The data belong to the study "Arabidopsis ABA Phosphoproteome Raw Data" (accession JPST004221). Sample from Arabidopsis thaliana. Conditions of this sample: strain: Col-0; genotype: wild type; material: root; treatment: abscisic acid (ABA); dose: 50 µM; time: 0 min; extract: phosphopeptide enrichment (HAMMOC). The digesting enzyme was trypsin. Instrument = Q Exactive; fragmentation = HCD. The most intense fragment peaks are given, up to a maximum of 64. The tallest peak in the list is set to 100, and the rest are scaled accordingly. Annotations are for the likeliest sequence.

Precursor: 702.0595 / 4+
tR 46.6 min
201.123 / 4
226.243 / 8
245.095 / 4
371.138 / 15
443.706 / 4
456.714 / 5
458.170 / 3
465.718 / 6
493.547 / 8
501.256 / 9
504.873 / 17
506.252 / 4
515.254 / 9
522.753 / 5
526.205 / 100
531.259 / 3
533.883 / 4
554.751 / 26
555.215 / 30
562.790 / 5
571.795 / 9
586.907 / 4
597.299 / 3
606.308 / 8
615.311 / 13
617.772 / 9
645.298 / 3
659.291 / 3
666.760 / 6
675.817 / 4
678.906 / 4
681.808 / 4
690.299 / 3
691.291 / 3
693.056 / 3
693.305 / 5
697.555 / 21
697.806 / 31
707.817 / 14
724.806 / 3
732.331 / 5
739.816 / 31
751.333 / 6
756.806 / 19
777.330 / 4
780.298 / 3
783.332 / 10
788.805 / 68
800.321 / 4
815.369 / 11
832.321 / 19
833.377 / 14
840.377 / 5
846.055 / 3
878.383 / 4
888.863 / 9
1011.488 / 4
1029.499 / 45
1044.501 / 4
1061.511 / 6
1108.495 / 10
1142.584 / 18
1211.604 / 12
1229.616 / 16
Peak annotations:
690.299  y6
777.330  y7 +S
1108.495  y10 +PPH
554.751  y10^2
666.760  y12^2 +GS(+79.97)
788.805  y14^2 +PM(+15.99)
526.205  y14^3
832.321  y15^2 +S
555.215  y15^3
888.863  y16^2 +L
878.383  y24^3
645.298  b6
732.331  b7 +S
833.377  b8 +T
465.718  b9^2 +P
1029.499  b10 +V
515.254  b10^2
1142.584  b11 +L
571.795  b11^2
1229.616  b12 +S
615.311  b12^2
1044.501  y10-64
522.753  y10-64^2
617.772  y12-98^2
691.291  y13-98^2
739.816  y14-98^2
756.806  y14-64^2
780.298  y14-17^2
783.332  y15-98^2
800.321  y15-64^2
815.369  b8-18
456.714  b9-18^2
1011.488  b10-18
506.252  b10-18^2
562.790  b11-18^2
1211.604  b12-18
606.308  b12-18^2
697.555  p-18^4
697.806  p-17^4
201.123  LS internal
245.095  PM(+15.99) internal
Candidate: TATSFHSTPVLSPM(+15.99)GS(+79.97)PPHSHSSM(+15.99)GR (confident)
Theoretical neutral mass: 2804.2048 Da; Mass error: +1.5 ppm; Bonds covered: 12 of 25